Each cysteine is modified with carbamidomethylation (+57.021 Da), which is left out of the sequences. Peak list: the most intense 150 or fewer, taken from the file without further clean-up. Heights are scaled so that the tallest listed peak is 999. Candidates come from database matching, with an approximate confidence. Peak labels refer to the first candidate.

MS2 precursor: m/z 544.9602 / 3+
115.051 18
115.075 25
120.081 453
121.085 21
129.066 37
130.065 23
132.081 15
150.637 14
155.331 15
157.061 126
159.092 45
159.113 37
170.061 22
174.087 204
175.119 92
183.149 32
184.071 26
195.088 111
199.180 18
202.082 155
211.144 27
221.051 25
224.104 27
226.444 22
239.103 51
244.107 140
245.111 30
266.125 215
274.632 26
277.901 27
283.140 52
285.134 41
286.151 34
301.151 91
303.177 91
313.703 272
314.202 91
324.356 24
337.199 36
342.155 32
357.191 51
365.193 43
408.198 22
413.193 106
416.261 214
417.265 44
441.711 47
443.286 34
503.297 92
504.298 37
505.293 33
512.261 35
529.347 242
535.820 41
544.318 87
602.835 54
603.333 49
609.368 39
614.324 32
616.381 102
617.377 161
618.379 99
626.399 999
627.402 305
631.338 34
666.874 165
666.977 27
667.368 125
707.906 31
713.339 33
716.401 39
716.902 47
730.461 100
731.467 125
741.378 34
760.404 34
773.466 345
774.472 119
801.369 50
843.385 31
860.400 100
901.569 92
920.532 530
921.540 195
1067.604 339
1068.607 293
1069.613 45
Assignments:
- y1 +R, 175.119
- y2 +Q, 303.177
- y3 +L, 416.261
- y4 +L, 529.347
- y5 +P, 626.399
- y5++, 313.703
- y6 +F, 773.466
- y7 +F, 920.532
- y8 +F, 1067.604
- y9++ +H, 602.835
- y10++ +G, 631.338
- y12++ +VA, 716.401
- b2 +NS, 202.082
- b3 +V, 301.151
- b7, 713.339
- b8 +F, 860.400
- y2-NH3, 286.151
- y5-NH3, 609.368
- b2-H2O, 184.071
- b3-H2O, 283.140
- b6-H2O++, 274.632
- b8-NH3, 843.385
- a2, 174.087
- int AG, 129.066
- int PL-CO, 183.149
- int GH, 195.088
- int PL, 211.144
- int AGH, 266.125
- int HF, 285.134
- int GHF, 342.155
- int VAGH, 365.193
- int AGHF, 413.193
- imm(F), 120.081
- imm(F) M+1, 121.085
- y5++ M+1, 314.202
- y3 M+1, 417.265
- y9++ M+1, 603.333
- y5 M+1, 627.402
- y12++ M+1, 716.902
- y6 M+1, 774.472
- y7 M+1, 921.540
- y8 M+1, 1068.607
- y8 M+2, 1069.613
Rank 1: NSVAGHFFFPLLQR, probability 99%
Modified residues: none | Formula: C78H113N21O18 | Calculated monoisotopic mass: 1631.8572 Da | Precursor error: +0.9 ppm | Source protein: Telomere length regulation protein TEL2 homolog (TELO2, Q9Y4R8) | Position in protein: 693-706 | Organism: Homo sapiens

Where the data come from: Organism of origin: Homo sapiens. Recorded for this sample: run type: fraction series; strain: Hep3B; material: cells; health: hepatocellular carcinoma; method: Q Exactive, data-dependent LC-MS/MS; fraction: fraction 23. Precursors were fragmented using HCD.